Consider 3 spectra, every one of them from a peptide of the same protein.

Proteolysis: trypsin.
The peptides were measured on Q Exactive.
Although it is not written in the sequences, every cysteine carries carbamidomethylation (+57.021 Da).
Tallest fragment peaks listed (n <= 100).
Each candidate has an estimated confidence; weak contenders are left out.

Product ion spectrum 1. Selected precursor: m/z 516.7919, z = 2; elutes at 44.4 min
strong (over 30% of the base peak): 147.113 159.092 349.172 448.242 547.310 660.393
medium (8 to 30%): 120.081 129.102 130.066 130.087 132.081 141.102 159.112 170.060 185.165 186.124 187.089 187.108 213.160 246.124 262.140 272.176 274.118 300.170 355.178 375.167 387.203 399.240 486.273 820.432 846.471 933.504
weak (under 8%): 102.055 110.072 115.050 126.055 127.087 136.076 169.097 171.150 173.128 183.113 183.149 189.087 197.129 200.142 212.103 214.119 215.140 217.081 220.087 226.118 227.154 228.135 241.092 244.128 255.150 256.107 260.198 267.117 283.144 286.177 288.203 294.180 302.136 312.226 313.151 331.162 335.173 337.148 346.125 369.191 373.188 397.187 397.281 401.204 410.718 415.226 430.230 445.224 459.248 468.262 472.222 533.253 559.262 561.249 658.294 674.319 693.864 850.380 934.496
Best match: VSWIVVSDK
Conf.: near certain
Assigned peaks: 159.092 immonium W, 547.310 y5, 349.172 y3, 660.393 y6, 448.242 y4, 147.113 y1, 274.118 SW internal, 159.112 a2, 272.176 WI-CO internal, 387.203 SWI internal, 129.102 y1-H2O, 846.471 y7, 262.140 y2, 246.124 SW-CO internal, 130.087 y1-NH3, 300.170 WI internal, 355.178 b3-H2O, 187.108 b2, 933.504 y8, 213.160 IV internal, 486.273 b4, 399.240 WIV internal, 185.165 IV-CO internal, 169.097 b2-H2O, 256.107 SW-H2O internal, 415.226 y7-NH3++, 430.230 y4-H2O, 331.162 y3-H2O, 244.128 y2-H2O, 373.188 b3, 369.191 SWI-H2O internal, 468.262 b4-H2O, 286.177 VVS internal, 312.226 IVV internal, 302.136 VSD internal, 401.204 VVSD internal

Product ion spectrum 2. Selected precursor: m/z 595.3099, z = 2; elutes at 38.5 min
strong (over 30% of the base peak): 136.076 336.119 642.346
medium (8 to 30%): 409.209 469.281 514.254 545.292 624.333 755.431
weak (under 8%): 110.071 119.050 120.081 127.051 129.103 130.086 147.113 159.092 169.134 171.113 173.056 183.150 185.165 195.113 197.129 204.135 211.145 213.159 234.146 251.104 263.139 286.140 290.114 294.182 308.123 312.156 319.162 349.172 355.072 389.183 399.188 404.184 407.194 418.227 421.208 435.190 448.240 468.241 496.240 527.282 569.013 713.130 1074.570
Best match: GDYVIPPVDSK
Conf.: near certain
Assigned peaks: 136.076 immonium Y, 642.346 y6, 336.119 b3, 545.292 y5, 409.209 PPVD internal, 755.431 y7, 624.333 y6-H2O, 435.190 b4, 234.146 y2, 407.194 a4, 349.172 y3, 312.156 PVD internal, 129.103 y1-H2O, 147.113 y1, 263.139 YV internal, 496.240 PPVDS internal, 294.182 PPV internal, 195.113 PP internal, 399.188 PVDS internal, 173.056 b2, 169.134 PV-CO internal, 130.086 y1-NH3, 185.165 VI-CO internal, 183.150 IP-CO internal, 197.129 PV internal, 527.282 y5-H2O, 211.145 IP internal, 448.240 y4, 308.123 a3, 213.159 VI internal

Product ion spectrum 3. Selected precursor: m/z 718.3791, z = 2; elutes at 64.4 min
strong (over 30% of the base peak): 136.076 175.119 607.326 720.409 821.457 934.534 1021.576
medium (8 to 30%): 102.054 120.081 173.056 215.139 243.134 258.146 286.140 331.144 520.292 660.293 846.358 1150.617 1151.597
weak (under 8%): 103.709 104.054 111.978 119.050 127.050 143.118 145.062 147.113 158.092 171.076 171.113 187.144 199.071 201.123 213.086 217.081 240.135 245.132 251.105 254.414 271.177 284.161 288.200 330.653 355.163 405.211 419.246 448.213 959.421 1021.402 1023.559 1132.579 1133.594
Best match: DGLESLTLSTMIR
Conf.: near certain
Assigned peaks: 821.457 y7, 1021.576 y9, 720.409 y6, 607.326 y5, 934.534 y8, 175.119 y1, 1150.617 y10, 286.140 b3, 102.054 immonium E, 215.139 LT internal, 173.056 b2, 243.134 LE internal, 258.146 a3, 520.292 y4, 271.177 y2-NH3, 1133.594 y10-NH3, 143.118 GL-CO internal, 158.092 y1-NH3, 199.071 ES-H2O internal, 171.113 GL internal, 201.123 SL internal, 217.081 ES internal, 145.062 a2, 419.246 y3, 288.200 y2, 245.132 MI internal, 104.054 immonium M, 187.144 LT-CO internal
Probable co-eluting peptide: VCAIEVLDYELGEPDESGR, 3+, precursor 717.67. Ions: 331.144 b3, 448.213 y4, 660.293 y6, 846.358 y8

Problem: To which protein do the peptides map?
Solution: Peptidase M16 domain-containing protein (TPE_0594, S5ZSN0, Treponema pedis).

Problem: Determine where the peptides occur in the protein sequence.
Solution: DGLESLTLSTMIR (85-97), GDYVIPPVDSK (286-296), VSWIVVSDK (463-471).

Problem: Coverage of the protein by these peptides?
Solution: Sequence coverage: 33/491 residues, 7%.